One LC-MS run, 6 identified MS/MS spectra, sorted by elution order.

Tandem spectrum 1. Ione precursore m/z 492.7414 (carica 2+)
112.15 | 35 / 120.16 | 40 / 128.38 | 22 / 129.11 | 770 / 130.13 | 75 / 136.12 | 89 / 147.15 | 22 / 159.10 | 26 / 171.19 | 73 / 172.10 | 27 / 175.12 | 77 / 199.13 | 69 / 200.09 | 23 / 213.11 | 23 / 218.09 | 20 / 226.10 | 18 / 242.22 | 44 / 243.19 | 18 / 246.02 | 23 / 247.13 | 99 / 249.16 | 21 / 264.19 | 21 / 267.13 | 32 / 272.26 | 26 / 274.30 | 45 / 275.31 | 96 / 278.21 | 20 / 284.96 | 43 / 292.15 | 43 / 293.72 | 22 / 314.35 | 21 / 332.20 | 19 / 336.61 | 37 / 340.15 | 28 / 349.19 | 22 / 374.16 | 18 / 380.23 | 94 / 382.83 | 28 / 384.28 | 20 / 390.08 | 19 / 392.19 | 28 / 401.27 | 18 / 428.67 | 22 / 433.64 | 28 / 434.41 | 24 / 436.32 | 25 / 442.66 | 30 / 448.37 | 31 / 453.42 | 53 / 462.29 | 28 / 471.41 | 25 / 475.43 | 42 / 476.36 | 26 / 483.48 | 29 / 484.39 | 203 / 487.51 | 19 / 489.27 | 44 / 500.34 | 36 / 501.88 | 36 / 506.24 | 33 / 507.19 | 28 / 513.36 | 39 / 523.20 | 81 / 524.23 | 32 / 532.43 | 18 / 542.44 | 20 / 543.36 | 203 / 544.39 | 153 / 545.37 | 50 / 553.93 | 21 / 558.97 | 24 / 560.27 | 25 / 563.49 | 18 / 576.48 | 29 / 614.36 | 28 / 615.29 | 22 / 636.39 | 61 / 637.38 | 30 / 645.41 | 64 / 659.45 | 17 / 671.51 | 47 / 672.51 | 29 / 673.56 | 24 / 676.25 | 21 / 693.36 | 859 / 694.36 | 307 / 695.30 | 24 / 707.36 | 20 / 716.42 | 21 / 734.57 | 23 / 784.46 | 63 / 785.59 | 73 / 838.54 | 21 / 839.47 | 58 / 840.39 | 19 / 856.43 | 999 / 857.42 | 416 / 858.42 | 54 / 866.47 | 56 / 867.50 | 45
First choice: KYGLNMCR
Est. probability: 90%
Not ruled out: none close
Peak annotations:
136.12	imm(Y)
175.12	y1
264.19	a2
275.31	b2-NH3
278.21	y2
292.15	b2
332.20	b3-NH3
349.19	b3
392.19	y3-NH3
462.29	b4
506.24	y4-NH3
523.20	y4
524.23	y4 iso1
636.39	y5
637.38	y5 iso1
693.36	y6
694.36	y6 iso1
707.36	b6
856.43	y7
857.42	y7 iso1

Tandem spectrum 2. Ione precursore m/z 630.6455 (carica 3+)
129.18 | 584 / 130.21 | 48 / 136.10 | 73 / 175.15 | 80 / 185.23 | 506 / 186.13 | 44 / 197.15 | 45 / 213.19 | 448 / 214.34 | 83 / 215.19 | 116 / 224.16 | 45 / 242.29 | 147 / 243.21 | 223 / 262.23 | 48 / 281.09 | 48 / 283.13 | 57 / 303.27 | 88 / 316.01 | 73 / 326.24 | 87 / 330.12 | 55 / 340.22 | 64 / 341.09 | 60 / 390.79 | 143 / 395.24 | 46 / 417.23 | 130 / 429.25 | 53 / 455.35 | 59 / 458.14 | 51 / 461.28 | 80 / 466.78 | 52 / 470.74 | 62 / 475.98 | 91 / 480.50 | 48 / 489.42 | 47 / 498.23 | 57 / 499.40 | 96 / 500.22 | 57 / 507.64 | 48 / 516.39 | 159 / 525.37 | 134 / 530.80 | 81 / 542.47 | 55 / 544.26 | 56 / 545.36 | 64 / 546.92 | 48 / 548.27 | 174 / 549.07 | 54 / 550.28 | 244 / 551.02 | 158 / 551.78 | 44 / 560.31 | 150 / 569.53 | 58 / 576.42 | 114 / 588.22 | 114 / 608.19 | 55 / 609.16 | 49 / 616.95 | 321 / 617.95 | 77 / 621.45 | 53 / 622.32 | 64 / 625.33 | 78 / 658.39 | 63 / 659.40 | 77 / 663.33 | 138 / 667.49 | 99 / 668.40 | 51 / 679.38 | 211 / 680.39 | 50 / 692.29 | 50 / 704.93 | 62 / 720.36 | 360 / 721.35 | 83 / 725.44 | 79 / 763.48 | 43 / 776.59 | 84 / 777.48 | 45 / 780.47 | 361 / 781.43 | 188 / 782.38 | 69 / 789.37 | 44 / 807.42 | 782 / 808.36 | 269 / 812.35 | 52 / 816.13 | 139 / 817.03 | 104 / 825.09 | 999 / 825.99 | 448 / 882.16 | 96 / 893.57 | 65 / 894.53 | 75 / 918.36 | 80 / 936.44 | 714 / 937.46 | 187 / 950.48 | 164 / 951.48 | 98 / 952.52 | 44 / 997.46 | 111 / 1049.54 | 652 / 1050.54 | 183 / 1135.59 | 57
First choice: KLPCDTPGQGLTCSGEKR
Est. probability: 90%
Not ruled out: none close
Peak annotations:
175.15	y1
242.29	b2
303.27	y2
390.79	y7^2
475.98	y9^2
489.42	y4
499.40	b10^2
530.80	y10-H2O^2
576.42	y5
588.22	y17^3
616.95	y12^2
667.49	y13^2
679.38	y6
680.39	y6 iso1
776.59	y15^2
780.47	y7
781.43	y7 iso1
812.35	b8
816.13	y16-H2O^2
825.09	y16^2
893.57	y8
950.48	y9
951.48	y9 iso1
997.46	b10
1135.59	y11

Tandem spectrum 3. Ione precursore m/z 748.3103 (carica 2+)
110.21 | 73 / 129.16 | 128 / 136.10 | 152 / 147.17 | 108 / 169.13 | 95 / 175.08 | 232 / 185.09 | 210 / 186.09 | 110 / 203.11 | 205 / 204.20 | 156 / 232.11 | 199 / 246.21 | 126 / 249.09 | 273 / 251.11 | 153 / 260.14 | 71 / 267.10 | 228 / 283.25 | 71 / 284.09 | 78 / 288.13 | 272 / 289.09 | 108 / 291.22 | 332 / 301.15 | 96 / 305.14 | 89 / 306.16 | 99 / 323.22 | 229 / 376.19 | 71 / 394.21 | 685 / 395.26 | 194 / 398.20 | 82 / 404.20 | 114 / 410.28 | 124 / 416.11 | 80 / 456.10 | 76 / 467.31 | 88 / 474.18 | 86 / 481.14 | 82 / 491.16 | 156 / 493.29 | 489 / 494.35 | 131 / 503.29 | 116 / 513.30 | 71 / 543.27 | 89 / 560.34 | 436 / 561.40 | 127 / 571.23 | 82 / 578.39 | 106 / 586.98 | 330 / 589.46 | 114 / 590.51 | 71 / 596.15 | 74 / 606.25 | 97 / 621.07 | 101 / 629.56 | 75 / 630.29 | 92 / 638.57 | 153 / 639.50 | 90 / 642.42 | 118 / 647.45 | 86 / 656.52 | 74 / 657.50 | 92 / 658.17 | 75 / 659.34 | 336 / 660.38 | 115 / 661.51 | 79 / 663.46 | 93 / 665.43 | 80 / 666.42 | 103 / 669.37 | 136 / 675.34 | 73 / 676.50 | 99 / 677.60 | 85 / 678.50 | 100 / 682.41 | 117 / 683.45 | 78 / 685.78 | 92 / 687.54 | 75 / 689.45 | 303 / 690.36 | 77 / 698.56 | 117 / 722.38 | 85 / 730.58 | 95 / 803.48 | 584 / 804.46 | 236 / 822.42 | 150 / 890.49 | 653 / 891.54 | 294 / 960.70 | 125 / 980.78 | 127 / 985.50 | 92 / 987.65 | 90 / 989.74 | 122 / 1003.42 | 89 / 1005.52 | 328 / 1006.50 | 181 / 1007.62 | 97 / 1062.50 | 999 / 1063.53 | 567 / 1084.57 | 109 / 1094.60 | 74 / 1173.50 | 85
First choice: DSCQGDSGGPVVCSGK
Est. probability: 90%
Not ruled out: none close
Peak annotations:
129.16	y1-H2O
147.17	y1
175.08	a2
185.09	b2-H2O
203.11	b2
204.20	y2
288.13	b3-H2O
291.22	y3
306.16	b3
376.19	y4-H2O
394.21	y4
395.26	y4 iso1
416.11	b4-H2O
474.18	b5-NH3
491.16	b5
493.29	y5
494.35	y5 iso1
503.29	y11^2
586.98	y13-H2O^2
606.25	b6
647.45	y14^2
675.34	b7-H2O
689.45	y7
690.36	y7 iso1
803.48	y9
804.46	y9 iso1
890.49	y10
891.54	y10 iso1
985.50	b11-H2O
1003.42	b11
1005.52	y11
1006.50	y11 iso1
1062.50	y12
1063.53	y12 iso1
1084.57	b12-H2O

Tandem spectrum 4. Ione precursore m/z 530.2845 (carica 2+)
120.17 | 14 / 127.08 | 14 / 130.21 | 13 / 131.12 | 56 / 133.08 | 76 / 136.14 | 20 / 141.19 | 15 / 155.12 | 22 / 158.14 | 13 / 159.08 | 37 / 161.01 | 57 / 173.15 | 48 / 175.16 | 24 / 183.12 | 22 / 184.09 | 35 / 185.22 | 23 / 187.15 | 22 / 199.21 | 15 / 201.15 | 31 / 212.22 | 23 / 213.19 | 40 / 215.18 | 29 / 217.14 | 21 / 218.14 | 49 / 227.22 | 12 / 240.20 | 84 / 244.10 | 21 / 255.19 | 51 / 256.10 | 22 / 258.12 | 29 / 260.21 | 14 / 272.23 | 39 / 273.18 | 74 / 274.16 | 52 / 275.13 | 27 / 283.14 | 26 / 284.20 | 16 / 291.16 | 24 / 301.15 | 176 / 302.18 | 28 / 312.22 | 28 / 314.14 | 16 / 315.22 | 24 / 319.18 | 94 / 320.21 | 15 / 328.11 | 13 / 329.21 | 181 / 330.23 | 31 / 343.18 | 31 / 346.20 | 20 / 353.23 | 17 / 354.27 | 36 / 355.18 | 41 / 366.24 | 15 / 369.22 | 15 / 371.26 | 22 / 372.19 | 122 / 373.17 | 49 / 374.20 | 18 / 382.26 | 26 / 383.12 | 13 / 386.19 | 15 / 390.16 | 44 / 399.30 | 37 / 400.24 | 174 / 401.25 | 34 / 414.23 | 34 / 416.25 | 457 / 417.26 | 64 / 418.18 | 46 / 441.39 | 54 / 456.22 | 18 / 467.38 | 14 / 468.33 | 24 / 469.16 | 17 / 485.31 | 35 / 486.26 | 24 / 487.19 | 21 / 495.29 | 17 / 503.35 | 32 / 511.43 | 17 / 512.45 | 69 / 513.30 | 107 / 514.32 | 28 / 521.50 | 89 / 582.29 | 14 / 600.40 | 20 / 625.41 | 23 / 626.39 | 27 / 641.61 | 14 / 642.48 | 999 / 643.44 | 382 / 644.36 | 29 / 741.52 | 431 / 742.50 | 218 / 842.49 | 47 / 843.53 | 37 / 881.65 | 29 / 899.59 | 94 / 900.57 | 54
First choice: GCGTVLLSGPR
Est. probability: 90%
Not ruled out: none close
Peak annotations:
133.08	a2
161.01	b2
175.16	y1
218.14	b3
255.19	y2-NH3
272.23	y2
291.16	a4
301.15	b4-H2O
312.22	y3-NH3
319.18	b4
329.21	y3
399.30	y4-NH3
400.24	b5-H2O
401.25	b5-H2O iso1
416.25	y4
417.26	y4 iso1
503.35	a6
513.30	b6-H2O
514.32	b6-H2O iso1
521.50	p-H2O^2
625.41	y6-NH3
626.39	b7-H2O
642.48	y6
643.44	y6 iso1
741.52	y7
742.50	y7 iso1
842.49	y8
881.65	y9-H2O
899.59	y9
900.57	y9 iso1

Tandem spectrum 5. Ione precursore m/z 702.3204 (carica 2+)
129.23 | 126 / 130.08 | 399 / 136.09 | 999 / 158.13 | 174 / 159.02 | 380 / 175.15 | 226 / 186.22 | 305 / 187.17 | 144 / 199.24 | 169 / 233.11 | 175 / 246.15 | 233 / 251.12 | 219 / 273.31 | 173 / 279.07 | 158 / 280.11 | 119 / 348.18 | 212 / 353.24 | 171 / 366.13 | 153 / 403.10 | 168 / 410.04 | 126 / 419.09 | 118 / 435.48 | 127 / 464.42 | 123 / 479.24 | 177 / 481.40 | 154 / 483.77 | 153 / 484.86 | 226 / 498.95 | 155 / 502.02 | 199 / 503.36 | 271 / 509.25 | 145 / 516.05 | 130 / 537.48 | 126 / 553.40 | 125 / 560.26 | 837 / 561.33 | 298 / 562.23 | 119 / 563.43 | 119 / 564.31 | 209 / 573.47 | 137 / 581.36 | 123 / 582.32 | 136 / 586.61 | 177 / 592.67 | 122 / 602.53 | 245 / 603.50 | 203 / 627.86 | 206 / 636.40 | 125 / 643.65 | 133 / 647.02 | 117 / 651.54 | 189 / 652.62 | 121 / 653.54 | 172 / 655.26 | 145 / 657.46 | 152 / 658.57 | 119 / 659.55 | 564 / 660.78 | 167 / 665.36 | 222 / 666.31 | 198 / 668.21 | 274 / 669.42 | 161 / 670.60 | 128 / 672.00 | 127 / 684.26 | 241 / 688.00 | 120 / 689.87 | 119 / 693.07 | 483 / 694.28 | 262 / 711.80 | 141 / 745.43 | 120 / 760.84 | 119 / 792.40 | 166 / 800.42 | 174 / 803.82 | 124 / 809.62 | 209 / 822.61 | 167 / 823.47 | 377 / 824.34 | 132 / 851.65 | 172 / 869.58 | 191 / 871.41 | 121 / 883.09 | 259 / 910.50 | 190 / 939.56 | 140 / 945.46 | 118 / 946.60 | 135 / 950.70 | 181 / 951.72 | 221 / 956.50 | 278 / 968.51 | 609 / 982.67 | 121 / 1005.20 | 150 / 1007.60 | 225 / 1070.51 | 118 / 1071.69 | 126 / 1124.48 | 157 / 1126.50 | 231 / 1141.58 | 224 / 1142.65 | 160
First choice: M[Oxidation]ISDPVYFMER
Est. probability: 90%
Not ruled out: MISDPVYFM[Oxidation]ER, 5%
PTMs: oxidation on M1
Theoretical neutral mass: 1402.6261 Da
Bond coverage: 5 of 10
Peak annotations (first sequence):
136.09	imm(Y)
158.13	y1-NH3
175.15	y1
233.11	a2
348.18	b3
560.26	b5
561.33	b5 iso1
582.32	y4
659.55	b6
693.07	p-H2O^2
745.43	y5

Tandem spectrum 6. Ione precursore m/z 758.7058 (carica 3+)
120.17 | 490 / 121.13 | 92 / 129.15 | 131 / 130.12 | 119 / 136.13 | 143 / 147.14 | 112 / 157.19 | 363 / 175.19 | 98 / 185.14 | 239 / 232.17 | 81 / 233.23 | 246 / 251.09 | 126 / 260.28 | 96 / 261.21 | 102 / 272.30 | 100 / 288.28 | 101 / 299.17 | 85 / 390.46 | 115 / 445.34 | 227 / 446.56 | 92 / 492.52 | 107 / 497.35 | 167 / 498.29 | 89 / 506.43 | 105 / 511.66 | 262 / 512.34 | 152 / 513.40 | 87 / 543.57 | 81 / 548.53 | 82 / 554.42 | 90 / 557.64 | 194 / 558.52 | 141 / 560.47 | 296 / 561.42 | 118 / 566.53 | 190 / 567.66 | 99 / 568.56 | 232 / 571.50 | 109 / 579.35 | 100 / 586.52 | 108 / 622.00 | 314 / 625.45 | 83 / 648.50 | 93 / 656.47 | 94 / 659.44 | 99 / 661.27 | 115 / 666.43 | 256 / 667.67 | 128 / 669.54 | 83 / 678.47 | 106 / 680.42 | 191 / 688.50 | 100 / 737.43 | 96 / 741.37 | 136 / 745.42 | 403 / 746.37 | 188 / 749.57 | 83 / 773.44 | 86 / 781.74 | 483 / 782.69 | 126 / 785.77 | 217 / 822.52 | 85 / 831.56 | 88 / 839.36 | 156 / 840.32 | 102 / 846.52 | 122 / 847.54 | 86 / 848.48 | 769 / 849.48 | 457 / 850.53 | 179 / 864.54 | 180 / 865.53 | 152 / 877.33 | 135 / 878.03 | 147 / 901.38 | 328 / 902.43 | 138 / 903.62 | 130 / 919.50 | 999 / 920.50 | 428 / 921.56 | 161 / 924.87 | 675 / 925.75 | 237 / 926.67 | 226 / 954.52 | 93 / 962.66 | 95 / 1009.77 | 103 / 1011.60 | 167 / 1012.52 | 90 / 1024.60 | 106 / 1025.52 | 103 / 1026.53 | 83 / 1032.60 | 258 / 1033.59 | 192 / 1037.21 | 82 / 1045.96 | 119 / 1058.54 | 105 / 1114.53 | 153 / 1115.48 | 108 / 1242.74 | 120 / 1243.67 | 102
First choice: ALSAVHSPTFCQLACGQDGQLK
Est. probability: 90%
Not ruled out: none close
Peak annotations:
120.17	imm(F)
129.15	y1-H2O
147.14	y1
157.19	a2
185.14	b2
260.28	y2
272.30	b3
445.34	y4
506.43	b10^2
560.47	y5
579.35	b6
622.00	b12^2
666.43	b7
678.47	b13^2
688.50	y6
745.42	y7
746.37	y7 iso1
846.52	b9-H2O
847.54	b9-H2O iso1
848.48	y8
849.48	y8 iso1
864.54	b9
919.50	y9
920.50	y9 iso1
1011.60	b10
1012.52	b10 iso1
1032.60	y10
1033.59	y10 iso1
1114.53	b11
1115.48	b11 iso1
1242.74	b12
1243.67	b12 iso1

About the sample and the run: The sample was obtained from Homo sapiens. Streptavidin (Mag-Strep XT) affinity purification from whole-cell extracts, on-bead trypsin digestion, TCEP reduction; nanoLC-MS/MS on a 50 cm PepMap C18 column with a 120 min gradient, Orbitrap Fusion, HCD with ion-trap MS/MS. Peptides were generated by digestion with trypsin. Spectra were recorded on Orbitrap Fusion using HCD fragmentation. MS2 resolution: low (0.5 m/z tolerance).